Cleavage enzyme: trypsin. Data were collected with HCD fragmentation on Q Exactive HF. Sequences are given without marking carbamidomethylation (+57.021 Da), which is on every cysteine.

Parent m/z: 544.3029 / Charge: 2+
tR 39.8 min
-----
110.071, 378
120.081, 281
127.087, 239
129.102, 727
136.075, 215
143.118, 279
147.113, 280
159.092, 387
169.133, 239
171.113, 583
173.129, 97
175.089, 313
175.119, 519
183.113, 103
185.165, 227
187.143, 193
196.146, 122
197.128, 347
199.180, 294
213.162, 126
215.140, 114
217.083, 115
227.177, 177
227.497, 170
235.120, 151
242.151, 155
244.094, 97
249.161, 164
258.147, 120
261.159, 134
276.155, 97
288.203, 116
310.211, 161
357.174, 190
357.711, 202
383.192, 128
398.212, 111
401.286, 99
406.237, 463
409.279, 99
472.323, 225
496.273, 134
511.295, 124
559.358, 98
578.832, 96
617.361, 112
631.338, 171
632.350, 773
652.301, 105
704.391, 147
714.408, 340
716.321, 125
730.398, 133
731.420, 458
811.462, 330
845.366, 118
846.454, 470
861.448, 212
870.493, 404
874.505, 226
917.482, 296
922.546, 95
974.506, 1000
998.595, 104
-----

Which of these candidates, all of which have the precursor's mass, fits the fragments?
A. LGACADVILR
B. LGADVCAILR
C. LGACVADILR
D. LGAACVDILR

Result: B, LGADVCAILR. The number of matched b and y ions is 8 for A, 12 for B, 8 for C and 8 for D.

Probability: 0.99
Annotation: 143.118 a2 | 171.113 b2 | 175.119 y1 | 242.151 b3 | 244.094 internal-GAD | 288.203 y2 | 357.174 b4 | 401.286 y3 | 472.323 y4 | 632.350 y5 | 714.408 y6-NH3 | 731.420 y6 | 846.454 y7 | 917.482 y8 | 974.506 y9